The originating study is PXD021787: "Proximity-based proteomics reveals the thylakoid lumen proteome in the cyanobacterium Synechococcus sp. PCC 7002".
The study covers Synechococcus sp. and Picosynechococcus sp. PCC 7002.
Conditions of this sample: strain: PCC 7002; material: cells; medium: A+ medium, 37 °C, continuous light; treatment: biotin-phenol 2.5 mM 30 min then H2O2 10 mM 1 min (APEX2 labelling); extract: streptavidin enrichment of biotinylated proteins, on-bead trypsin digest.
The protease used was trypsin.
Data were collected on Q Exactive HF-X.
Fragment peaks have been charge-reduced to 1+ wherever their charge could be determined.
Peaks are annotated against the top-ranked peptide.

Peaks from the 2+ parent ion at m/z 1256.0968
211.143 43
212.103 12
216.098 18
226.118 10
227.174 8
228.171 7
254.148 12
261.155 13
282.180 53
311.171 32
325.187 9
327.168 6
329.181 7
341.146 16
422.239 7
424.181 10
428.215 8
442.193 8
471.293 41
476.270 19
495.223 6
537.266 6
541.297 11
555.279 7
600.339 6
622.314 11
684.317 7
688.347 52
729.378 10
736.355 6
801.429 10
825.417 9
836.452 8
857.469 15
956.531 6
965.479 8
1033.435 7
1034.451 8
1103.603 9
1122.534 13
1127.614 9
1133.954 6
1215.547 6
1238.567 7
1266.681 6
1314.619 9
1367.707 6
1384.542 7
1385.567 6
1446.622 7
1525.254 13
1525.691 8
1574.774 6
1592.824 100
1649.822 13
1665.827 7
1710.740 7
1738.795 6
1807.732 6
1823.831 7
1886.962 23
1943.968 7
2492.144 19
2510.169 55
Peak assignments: {"y4": 476.270, "y6": 688.347, "y10": 1127.614, "b2": 227.174, "b5": 541.297, "b7": 801.429, "b12": 1384.542, "b15": 1710.740, "b16": 1823.831}
Best hit: IIENAPYDSVEDVLNIPDLSEK and a potassium ion in place of a proton (+37.956 Da), position not fixed by the fragments (40%)
Precursor neutral mass: 2510.179 Da